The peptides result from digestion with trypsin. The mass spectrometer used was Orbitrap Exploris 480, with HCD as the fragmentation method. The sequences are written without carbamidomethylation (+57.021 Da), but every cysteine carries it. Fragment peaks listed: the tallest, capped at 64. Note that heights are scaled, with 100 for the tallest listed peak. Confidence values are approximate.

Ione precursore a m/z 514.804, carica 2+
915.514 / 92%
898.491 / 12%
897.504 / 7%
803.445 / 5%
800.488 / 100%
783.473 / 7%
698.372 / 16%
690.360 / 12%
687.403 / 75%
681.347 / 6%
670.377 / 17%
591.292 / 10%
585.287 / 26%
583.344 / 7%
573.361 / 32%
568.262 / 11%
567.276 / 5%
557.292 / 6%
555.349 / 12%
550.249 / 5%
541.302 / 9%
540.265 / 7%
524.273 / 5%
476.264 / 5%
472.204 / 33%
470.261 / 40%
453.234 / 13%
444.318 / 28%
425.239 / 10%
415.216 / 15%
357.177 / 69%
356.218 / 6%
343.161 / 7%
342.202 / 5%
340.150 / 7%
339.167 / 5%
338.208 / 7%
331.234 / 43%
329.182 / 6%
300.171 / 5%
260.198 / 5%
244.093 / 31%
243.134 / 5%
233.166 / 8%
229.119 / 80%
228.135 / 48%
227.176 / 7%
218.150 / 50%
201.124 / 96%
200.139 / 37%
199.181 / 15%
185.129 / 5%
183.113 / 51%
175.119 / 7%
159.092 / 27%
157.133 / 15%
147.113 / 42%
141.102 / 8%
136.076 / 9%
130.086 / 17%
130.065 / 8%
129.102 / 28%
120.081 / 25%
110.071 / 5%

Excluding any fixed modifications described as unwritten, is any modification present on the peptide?
Negative.

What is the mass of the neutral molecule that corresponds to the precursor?
1027.593 Da, the result of (m/z minus 1.00728) times 2.

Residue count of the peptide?
Peptide length = 9 residues.

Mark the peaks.
y1 +K at 147.11; y2 +A at 218.15; y3 +L at 331.23; y4 +L at 444.32; y5 +E at 573.36; y6 +N at 687.40; y7 +L at 800.49; y8 +D at 915.51; b2 +LD at 229.12; b3 +L at 342.20; b5 +NE at 585.29; b6 +L at 698.37; y1-H2O at 129.10; y1-NH3 at 130.09; y2-H2O at 200.14; y5-H2O at 555.35; y6-NH3 at 670.38; y8-H2O at 897.50; y8-NH3 at 898.49; b5-H2O at 567.28; b5-NH3 at 568.26; b6-NH3 at 681.35; a2 at 201.12; a5 at 557.29; internal LA-CO at 157.13; internal LA at 185.13; internal LL-CO at 199.18; internal LL at 227.18; internal LN at 228.14; internal EL at 243.13; internal NE at 244.09; internal ELL-H2O at 338.21; internal LNE-H2O at 339.17; internal DLN at 343.16; internal ELL at 356.22; internal LNE at 357.18; internal LNEL at 470.26; internal DLNE at 472.20

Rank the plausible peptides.
LDLNELLAK
ID confidence: confident

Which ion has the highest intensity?
m/z 800.488, ion y7, the last 7 residues (LNELLAK), charge 1+.

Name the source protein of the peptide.
Ribonuclease Y (rny, A0A857DHL2), residues 126 to 134.

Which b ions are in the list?
b2, b3, b5 and b6.